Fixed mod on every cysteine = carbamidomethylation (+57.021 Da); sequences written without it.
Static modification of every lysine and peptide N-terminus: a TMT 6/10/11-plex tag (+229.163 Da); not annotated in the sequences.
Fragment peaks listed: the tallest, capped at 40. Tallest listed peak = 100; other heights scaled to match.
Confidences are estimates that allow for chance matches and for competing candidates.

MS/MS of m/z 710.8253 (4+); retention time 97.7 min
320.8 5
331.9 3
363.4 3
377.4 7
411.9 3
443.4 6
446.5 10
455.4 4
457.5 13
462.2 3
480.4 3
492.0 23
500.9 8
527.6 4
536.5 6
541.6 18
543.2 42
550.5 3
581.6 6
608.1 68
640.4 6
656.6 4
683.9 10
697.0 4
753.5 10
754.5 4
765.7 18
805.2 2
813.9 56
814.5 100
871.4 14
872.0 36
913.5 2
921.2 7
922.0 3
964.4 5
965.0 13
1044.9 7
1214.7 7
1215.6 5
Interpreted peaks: y(13)++ (765.7), y(14)+++ +P (543.2), y(15)++ +D (871.4), y(17)++ +SV (964.4), b(2) +HL (480.4), b(3) +C (640.4), b(3)++ (320.8), b(4) +I (753.5), b(5) +C (913.5), b(5)++ (457.5), b(7)++ +SV (550.5), b(8) +D (1214.7), b(8)++ (608.1), b(7)-H2O++ (541.6), y(14)++ or b(12)++ (813.9)
Best candidate: HLCICSVDPPGCTDIDDALHCR (firm, 99%)
Modified residues: only the fixed ones
Molecular formula: C113[13C]4H187N34[15N]O39S4
Theoretical neutral mass: 2839.2713 Da
Precursor mass error: +0.3 ppm
Explained intensity: 49%
Cleavages seen: 7 of 21
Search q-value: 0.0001
Source protein: Exosome complex exonuclease RRP44 (DIS3, Q9Y2L1)
Precursor neutral mass: 2839.272 Da
Stretches of unproven order: H1-L2, S6-V7, P10-R22

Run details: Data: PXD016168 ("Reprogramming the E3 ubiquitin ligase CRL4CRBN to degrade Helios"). The origin of the sample is Homo sapiens. The sample: run type: fraction series; strain: Jurkat; material: cells; health: T-cell acute lymphoblastic leukemia cell line; time: 4 hours; tmt channels: vehicle (DMSO) x3, ALV1 1 µM, ALV2 1 µM; fraction: 11. Enzymatic digestion was performed using trypsin. Which instrument and fragmentation? Orbitrap Fusion Lumos and CID. Fragment tolerance: 0.5 m/z.